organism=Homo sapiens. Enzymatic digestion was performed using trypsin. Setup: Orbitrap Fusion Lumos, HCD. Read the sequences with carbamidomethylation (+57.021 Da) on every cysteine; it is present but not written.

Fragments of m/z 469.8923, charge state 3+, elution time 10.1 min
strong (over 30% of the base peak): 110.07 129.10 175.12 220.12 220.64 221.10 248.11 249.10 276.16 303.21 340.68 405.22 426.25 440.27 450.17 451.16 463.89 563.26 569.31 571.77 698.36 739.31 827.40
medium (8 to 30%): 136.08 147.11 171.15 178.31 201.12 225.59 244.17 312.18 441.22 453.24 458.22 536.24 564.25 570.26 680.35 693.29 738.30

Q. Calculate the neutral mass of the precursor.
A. Neutral mass: 1406.655 Da; formula: (m/z − 1.00728) × 3.

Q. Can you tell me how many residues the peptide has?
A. The peptide has 11 residues.

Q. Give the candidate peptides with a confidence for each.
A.
#1 QHSDLEEEHRK (prob. 99%)

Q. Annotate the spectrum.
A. 451.16: b4-NH3 | 440.27: y3 | 450.17: b4-H2O | 249.10: b2-NH3 | 698.36: y5 | 110.07: imm(H) | 129.10: y1-H2O | 571.77: y9 2+ | 569.31: y4 | 220.64: y3 2+ | 563.26: b5-H2O | 827.40: y6 | 276.16: y4-H2O 2+ | 303.21: y2 | 248.11: b2-H2O | 463.89: p-H2O 3+ | 340.68: y5-H2O 2+ | 564.25: b5-NH3 | 693.29: b6-NH3 | 147.11: y1 | 680.35: y5-H2O | 225.59: b4-H2O 2+

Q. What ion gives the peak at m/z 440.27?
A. Peak m/z 440.27 -> y3: the last 3 residues (HRK), charge 1+.

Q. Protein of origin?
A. Golgi integral membrane protein 4 (GOLIM4, O00461), residues 131 to 141.

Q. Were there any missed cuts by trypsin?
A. 1; cleavage was missed after R10.